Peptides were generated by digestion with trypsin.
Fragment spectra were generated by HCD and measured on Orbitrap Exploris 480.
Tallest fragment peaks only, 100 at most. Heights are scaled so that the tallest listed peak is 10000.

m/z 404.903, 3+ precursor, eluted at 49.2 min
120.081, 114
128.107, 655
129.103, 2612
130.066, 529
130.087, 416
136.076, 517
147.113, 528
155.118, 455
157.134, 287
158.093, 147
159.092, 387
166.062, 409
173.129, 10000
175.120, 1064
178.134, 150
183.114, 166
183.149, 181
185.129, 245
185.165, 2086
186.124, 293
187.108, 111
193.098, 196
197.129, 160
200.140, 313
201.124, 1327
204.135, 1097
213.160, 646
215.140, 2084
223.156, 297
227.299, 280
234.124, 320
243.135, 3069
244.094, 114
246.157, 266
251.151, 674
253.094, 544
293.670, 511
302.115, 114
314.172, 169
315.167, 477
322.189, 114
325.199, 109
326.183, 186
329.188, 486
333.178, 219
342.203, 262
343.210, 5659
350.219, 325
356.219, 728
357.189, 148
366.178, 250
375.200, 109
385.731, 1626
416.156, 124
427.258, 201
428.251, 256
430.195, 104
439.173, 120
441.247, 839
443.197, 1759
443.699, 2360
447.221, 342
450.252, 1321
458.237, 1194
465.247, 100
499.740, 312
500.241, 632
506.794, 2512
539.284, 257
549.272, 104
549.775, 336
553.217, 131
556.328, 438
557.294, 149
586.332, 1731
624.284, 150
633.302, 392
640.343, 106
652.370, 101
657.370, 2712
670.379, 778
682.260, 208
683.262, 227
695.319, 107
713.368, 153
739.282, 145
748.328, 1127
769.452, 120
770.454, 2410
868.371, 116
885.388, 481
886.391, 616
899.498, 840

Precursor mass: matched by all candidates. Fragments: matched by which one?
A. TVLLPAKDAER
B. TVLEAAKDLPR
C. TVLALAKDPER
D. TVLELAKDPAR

D fits best. The counts of b and y ions that match are 7 for A, 8 for B, 6 for C and 14 for D.

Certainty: 0.99
Fragment assignments: y1 = 175.120 | y2 = 246.157 | y3 = 343.210 | y4 = 458.237 | y5 = 586.332 | y5^2 = 293.670 | y6 = 657.370 | y6^2 = 329.188 | y7 = 770.454 | y7^2 = 385.731 | y8 = 899.498 | y8^2 = 450.252 | y9^2 = 506.794 | b2 = 201.124 | y1-NH3 = 158.093 | y3-H2O = 325.199 | y3-NH3 = 326.183 | y6-NH3 = 640.343 | y8-H2O^2 = 441.247 | b2-H2O = 183.114 | a2 = 173.129 | internal LA-CO = 157.134 | internal LA = 185.129 | internal VL-CO = 185.165 | internal AK = 200.140 | internal VL = 213.160 | internal LE-CO = 215.140 | internal LE = 243.135 | internal ELA = 314.172 | internal AKD = 315.167 | internal VLE = 342.203 | internal LEL = 356.219 | internal LELA = 427.258 | internal LAKD = 428.251